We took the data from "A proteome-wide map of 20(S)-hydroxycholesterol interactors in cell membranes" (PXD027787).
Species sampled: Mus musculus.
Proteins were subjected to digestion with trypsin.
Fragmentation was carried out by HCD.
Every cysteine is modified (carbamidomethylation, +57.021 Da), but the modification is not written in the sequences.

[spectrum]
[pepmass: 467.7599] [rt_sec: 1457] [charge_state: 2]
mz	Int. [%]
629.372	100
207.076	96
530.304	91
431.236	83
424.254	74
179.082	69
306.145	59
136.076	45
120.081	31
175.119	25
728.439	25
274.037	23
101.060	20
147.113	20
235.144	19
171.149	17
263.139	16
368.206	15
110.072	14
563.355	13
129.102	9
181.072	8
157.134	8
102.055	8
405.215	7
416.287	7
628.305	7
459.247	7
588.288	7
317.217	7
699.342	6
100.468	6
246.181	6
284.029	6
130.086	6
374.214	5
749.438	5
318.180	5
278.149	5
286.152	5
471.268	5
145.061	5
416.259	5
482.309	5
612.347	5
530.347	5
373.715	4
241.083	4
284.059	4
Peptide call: [Carbamyl]-YVVVGAQR
Match confidence: fairly high
Calculated mass: 933.5032 Da | Matched intensity: 61% | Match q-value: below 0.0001 | Source protein: Transferrin receptor protein 1 (Tfrc, Q62351) | Protein positions: 404-411
Peak labels: 136.076 imm(Y), 175.119 y1+, 179.082 a1+, 207.076 b1+, 278.149 a2+, 286.152 y2-NH3+, 306.145 b2+, 374.214 y3+, 405.215 b3+, 431.236 y4+, 459.247 p-NH3++, 530.304 y5+, 612.347 y6-NH3+, 629.372 y6+, 728.439 y7+